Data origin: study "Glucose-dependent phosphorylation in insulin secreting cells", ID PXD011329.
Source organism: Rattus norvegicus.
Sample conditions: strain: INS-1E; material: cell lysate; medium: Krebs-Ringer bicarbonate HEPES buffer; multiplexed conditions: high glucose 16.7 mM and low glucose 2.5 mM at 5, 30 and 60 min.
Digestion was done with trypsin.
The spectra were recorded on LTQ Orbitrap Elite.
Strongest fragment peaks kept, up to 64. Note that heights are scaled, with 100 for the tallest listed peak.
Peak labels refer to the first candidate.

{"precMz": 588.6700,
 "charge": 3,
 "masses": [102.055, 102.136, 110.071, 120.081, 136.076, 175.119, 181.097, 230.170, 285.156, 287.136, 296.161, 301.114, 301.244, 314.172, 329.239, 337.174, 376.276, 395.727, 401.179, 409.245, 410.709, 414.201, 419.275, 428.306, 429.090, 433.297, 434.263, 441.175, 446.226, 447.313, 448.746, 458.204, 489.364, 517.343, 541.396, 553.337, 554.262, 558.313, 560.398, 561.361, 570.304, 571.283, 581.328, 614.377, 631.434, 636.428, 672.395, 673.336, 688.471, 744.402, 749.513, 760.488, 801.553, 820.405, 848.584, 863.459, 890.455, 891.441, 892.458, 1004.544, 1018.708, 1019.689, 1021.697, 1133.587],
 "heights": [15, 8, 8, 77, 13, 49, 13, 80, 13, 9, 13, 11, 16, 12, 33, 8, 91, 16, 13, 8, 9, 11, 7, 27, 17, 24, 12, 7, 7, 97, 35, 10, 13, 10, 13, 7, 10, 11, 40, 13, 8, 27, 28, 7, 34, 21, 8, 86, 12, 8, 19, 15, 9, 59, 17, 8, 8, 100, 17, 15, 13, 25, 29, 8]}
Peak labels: 376.28 y1 +K(tmt); 447.31 y2 +A; 560.40 y3 +L; 631.43 y4 +A; 558.31 b3 +(tmt)-EQA; 673.34 b4 +D; 820.41 b5 +F; 891.44 b6 +A; 296.16 int. AIE-H2O; 314.17 int. AIE; 102.06 imm. E; 120.08 imm. F; 230.17 intact tag
Top candidate: (tmt)-EQADFAIEALAK(tmt) (confidence 0.50); alternatively (tmt)-EQADFALEALAK(tmt) (confidence 0.50)
Leucine and isoleucine cannot be told apart here.
Precursor neutral mass: 1762.988 Da